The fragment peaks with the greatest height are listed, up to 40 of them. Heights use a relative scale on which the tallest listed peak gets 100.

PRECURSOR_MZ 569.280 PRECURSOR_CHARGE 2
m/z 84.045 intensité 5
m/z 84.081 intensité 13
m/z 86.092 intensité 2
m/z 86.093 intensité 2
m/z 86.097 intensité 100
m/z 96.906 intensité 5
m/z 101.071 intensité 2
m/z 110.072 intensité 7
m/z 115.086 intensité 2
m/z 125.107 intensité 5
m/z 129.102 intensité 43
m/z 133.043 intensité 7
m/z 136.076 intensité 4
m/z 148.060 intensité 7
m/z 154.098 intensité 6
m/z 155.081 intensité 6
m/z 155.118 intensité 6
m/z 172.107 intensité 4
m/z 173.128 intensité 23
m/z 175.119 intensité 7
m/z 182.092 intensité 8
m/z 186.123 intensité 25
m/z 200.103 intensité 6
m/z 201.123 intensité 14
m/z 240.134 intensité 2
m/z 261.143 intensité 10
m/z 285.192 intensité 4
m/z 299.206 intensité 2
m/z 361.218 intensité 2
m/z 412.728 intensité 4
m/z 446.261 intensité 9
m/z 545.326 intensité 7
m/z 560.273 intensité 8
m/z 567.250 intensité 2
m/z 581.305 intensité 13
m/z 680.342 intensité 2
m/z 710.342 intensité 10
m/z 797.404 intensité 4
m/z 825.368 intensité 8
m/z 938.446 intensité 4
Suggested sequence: QAIDEGYSVR
Estimated confidence: very strong, 99%
PTMs: none | Chemical formula: C48H76N14O18 | Monoisotopic mass: 1136.5462 Da | Share of listed intensity explained: 46% | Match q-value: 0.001 | Observed mass: 1136.545 Da
Peak assignments:
m/z 84.045 intensité 5 E-H2O immonium
m/z 84.081 intensité 13 n/a
m/z 86.092 intensité 2 n/a
m/z 86.093 intensité 2 n/a
m/z 86.097 intensité 100 L/I immonium
m/z 96.906 intensité 5 n/a
m/z 101.071 intensité 2 a_1
m/z 110.072 intensité 7 n/a
m/z 115.086 intensité 2 n/a
m/z 125.107 intensité 5 n/a
m/z 129.102 intensité 43 n/a
m/z 133.043 intensité 7 n/a
m/z 136.076 intensité 4 Y immonium
m/z 148.060 intensité 7 n/a
m/z 154.098 intensité 6 n/a
m/z 155.081 intensité 6 n/a
m/z 155.118 intensité 6 n/a
m/z 172.107 intensité 4 a_2
m/z 173.128 intensité 23 n/a
m/z 175.119 intensité 7 y_1
m/z 182.092 intensité 8 b_2-H2O
m/z 186.123 intensité 25 n/a
m/z 200.103 intensité 6 b_2
m/z 201.123 intensité 14 n/a
m/z 240.134 intensité 2 n/a
m/z 261.143 intensité 10 n/a
m/z 285.192 intensité 4 a_3
m/z 299.206 intensité 2 n/a
m/z 361.218 intensité 2 y_3
m/z 412.728 intensité 4 n/a
m/z 446.261 intensité 9 n/a
m/z 545.326 intensité 7 n/a
m/z 560.273 intensité 8 p-H2O++
m/z 567.250 intensité 2 n/a
m/z 581.305 intensité 13 y_5
m/z 680.342 intensité 2 n/a
m/z 710.342 intensité 10 y_6
m/z 797.404 intensité 4 n/a
m/z 825.368 intensité 8 y_7
m/z 938.446 intensité 4 y_8

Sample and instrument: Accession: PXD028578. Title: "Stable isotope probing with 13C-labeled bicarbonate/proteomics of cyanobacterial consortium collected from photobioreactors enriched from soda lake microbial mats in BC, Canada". Digested with trypsin. Recorded with HCD fragmentation (instrument: Q Exactive).